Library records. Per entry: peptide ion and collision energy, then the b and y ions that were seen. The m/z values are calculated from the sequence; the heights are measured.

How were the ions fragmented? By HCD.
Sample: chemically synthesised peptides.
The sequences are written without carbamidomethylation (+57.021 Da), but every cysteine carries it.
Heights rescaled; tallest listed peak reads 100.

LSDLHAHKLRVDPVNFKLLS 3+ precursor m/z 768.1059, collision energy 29
<pre>
[110.071] 9 immonium H
[201.123] 9 b2
[219.134] 12 y2
[316.150] 12 b3
[460.313] 3 y4
[566.293] 15 b5
[586.338] 12 b10++
[637.330] 18 b6
[693.386] 100 b12++
[774.389] 6 b7
[791.447] 18 b14++
[820.493] 6 y7
[833.494] 6 y14++
[848.468] 50 b15++
[869.012] 9 y15++
[917.545] 15 y8
[922.002] 59 b16++
[937.542] 9 y16++
[986.050] 44 b17++
[1042.592] 15 b18++
[1385.765] 3 b12
</pre>

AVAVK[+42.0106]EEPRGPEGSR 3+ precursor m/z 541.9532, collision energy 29
<pre>
[171.113] 14 b2
[242.150] 6 b3
[319.172] 2 y3
[341.218] 3 b4
[428.225] 13 y8++
[492.746] 4 y9++
[557.268] 17 y10++
[642.321] 43 y11++
[691.855] 28 y12++
[727.373] 100 y13++
[776.908] 2 y14++
</pre>

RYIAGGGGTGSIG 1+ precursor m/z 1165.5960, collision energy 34
<pre>
[320.172] 59 b2
[433.256] 43 b3
[504.293] 49 b4
[561.314] 30 b5
[618.336] 41 b6
[675.357] 30 b7
[977.480] 97 b11
[1090.564] 100 b12
</pre>

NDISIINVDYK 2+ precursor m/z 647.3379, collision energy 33
<pre>
[147.113] 6 y1
[230.077] 100 b2
[310.176] 34 y2
[343.161] 39 b3
[425.203] 26 y3
[430.193] 8 b4
[524.271] 12 y4
[543.277] 1 b5
[638.314] 27 y5
[751.398] 37 y6
[864.483] 15 y7
[951.515] 53 y8
[1064.599] 10 y9
</pre>

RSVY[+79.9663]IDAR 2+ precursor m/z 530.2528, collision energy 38
<pre>
[175.119] 20 y1
[244.140] 3 b2
[246.156] 100 y2
[343.209] 4 b3
[586.238] 5 b4
[699.323] 3 b5
[814.349] 28 b6
[816.365] 5 y6
[885.387] 3 b7
[903.397] 6 y7
</pre>

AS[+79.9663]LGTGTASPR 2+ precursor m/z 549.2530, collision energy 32
<pre>
[175.119] 9 y1
[239.043] 3 b2
[272.172] 10 y2
[359.204] 13 y3
[430.241] 24 y4
[531.289] 21 y5
[588.310] 66 y6
[689.358] 32 y7
[746.379] 100 y8
[859.463] 9 y9
</pre>

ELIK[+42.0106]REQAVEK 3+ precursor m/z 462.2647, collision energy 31
<pre>
[147.113] 30 y1
[243.134] 7 b2
[276.155] 22 y2
[375.224] 8 y3
[430.235] 48 y7++
[446.261] 13 y4
[515.288] 100 y8++
[571.830] 78 y9++
[574.320] 4 y5
[628.372] 4 y10++
[703.362] 1 y6
</pre>

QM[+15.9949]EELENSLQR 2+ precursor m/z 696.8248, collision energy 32
<pre>
[175.119] 23 y1
[276.101] 13 b2
[303.178] 18 y2
[416.262] 11 y3
[503.294] 29 y4
[534.186] 3 b4
[617.337] 71 y5
[746.379] 100 y6
[859.463] 91 y7
[988.506] 43 y8
[1117.548] 86 y9
[1264.584] 3 y10
</pre>

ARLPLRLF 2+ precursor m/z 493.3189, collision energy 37
<pre>
[166.086] 16 y1
[219.645] 4 b4++
[228.146] 28 b2
[279.170] 9 y2
[323.208] 14 y5++
[341.230] 28 b3
[354.237] 43 b6++
[379.750] 2 y6++
[410.779] 3 b7++
[435.271] 6 y3
[438.282] 3 b4
[457.800] 5 y7++
[548.355] 10 y4
[551.366] 28 b5
[645.408] 100 y5
[758.492] 54 y6
</pre>

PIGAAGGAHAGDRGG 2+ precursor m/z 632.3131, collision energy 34
<pre>
[211.144] 23 b2
[268.166] 28 b3
[289.162] 16 y3
[335.157] 5 y7++
[339.203] 23 b4
[370.675] 2 y8++
[399.186] 4 y9++
[404.189] 2 y4
[410.240] 9 b5
[427.697] 10 y10++
[461.210] 14 y5
[463.215] 15 y11++
[467.261] 2 b6
[498.734] 9 y12++
[524.283] 2 b7
[527.245] 59 y13++
[532.247] 20 y6
[566.286] 2 b13++
[583.787] 27 y14++
[595.320] 3 b8
[669.306] 21 y7
[732.379] 4 b9
[740.343] 8 y8
[797.365] 14 y9
[803.416] 3 b10
[854.386] 53 y10
[925.423] 45 y11
[975.464] 3 b12
[996.461] 14 y12
[1053.482] 100 y13
[1166.566] 14 y14
</pre>

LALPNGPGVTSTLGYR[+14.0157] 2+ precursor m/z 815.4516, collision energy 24
<pre>
[185.128] 3 b2
[298.213] 3 b3
[409.219] 2 y3
[566.330] 2 b6
[666.849] 100 y13++
[710.383] 1 y6
[723.391] 22 y14++
[811.431] 6 y7
[1064.573] 9 y10
[1121.595] 5 y11
[1235.638] 2 y12
[1332.691] 8 y13
</pre>